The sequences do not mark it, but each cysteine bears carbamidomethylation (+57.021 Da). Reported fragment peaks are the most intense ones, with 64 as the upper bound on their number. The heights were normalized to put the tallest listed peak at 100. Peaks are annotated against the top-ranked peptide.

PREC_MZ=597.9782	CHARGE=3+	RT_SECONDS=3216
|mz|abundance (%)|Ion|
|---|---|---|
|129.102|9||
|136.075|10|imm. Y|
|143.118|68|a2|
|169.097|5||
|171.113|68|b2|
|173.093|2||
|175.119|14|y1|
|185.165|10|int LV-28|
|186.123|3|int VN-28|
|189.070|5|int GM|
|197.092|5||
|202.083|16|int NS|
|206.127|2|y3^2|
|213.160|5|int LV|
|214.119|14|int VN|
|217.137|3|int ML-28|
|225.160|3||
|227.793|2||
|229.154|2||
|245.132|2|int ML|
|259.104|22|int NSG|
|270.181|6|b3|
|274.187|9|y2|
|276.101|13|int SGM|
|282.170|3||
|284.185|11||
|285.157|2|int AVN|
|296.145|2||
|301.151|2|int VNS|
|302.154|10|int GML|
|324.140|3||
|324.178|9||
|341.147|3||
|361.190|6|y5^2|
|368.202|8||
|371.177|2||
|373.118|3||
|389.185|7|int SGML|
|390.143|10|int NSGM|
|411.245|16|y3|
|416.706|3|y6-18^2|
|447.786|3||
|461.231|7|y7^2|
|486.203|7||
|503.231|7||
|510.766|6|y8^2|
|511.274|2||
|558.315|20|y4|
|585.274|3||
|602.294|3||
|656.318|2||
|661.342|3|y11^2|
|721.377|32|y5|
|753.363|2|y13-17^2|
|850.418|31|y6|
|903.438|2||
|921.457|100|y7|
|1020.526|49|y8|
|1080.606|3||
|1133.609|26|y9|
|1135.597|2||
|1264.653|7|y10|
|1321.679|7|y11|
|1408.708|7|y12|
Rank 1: VAVNSGMLVAEYFHVR (confident)
Intensity explained: 86%
Bonds covered: 14 of 15
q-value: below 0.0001
Measured neutral mass: 1790.913 Da
Order taken from the database: V1-A2

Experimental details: Biological source: Myxococcus xanthus DK 1622. Sample conditions: strain: DK1622 derivative. Digestion: trypsin. MS used: Q Exactive.